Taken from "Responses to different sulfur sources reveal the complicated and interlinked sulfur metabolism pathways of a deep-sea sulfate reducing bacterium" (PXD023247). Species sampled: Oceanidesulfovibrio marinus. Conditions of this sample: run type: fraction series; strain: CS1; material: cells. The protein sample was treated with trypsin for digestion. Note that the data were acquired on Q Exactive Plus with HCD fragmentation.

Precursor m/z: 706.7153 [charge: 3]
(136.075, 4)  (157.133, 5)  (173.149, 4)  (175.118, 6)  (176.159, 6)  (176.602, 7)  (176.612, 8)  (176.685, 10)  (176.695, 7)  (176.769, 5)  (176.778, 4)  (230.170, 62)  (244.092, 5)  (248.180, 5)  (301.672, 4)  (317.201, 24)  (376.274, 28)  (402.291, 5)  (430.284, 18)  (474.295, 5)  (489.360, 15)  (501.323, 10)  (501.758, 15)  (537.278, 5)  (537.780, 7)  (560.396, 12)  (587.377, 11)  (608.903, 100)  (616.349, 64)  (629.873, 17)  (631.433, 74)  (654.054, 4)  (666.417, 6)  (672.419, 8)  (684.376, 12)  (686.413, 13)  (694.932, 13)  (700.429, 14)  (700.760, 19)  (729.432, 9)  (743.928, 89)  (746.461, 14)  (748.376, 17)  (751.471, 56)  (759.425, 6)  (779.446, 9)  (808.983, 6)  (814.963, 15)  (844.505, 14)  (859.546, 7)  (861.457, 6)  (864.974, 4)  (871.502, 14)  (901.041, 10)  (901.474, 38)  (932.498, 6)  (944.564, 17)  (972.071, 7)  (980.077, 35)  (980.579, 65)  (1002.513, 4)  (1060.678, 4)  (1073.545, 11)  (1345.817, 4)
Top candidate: [+229.1629]-IMIN[+0.9840]GNEAIALGAM[+15.9949]AAGVR (probable)
PTMs: a TMT 6/10/11-plex tag on the N-terminus, deamidation on N4 and oxidation on M14 | Chemical formula: C87[13C]4H157N24[15N]O28S2 | Calculated mass: 2117.1176 Da | Precursor error: +3.1 ppm | Bonds covered: 9 of 18 | Neutral mass: 2117.124 Da | Order taken from the database: I1-M2, N4-G5, N6-E7, G12-V18
Marked peaks: 175.118 (y1), 230.170 (cleaved tag), 474.295 (b2), 587.377 (b3), 684.376 (y8-CH4SO), 748.376 (y8), 759.425 (b5), 861.457 (y9), 932.498 (y10), 1002.513 (b7), 1073.545 (b8)